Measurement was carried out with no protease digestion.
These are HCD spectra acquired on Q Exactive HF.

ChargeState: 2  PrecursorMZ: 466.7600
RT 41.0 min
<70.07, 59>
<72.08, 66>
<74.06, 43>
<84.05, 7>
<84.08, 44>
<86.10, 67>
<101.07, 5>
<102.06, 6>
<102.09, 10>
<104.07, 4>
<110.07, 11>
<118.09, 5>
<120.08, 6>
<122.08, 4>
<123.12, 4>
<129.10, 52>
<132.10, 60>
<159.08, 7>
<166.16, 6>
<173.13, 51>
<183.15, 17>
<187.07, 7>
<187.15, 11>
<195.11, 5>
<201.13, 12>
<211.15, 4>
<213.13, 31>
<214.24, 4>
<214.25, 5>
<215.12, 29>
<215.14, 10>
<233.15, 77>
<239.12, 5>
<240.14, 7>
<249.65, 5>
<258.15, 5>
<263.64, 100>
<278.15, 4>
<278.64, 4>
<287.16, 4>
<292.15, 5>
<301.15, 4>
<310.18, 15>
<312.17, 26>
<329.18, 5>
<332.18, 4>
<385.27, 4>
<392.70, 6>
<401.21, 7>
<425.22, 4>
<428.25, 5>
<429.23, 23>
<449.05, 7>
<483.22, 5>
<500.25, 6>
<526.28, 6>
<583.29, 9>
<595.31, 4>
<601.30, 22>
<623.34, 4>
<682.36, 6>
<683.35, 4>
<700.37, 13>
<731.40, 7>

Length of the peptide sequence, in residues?
The peptide is 9 residues long.

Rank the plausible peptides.
KEAGNTVTL (99%)

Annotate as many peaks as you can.
72.08 (imm(V)), 74.06 (imm(T)), 84.05 (imm(E-H2O)), 84.08 (imm(K-NH3)), 86.10 (imm(L/I)), 102.06 (imm(E)), 132.10 (y1+), 215.14 (y2-H2O+), 233.15 (y2+), 240.14 (b2-H2O+), 258.15 (b2+), 292.15 (b6-H2O++), 301.15 (b6++), 329.18 (b3+), 392.70 (b8-NH3++), 401.21 (b8++), 483.22 (b5-NH3+), 500.25 (b5+), 583.29 (b6-H2O+), 601.30 (b6+), 682.36 (b7-H2O+), 683.35 (b7-NH3+), 700.37 (b7+)

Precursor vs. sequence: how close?
Using the theoretical m/z of 466.7560, one obtains an error of +8.6 ppm.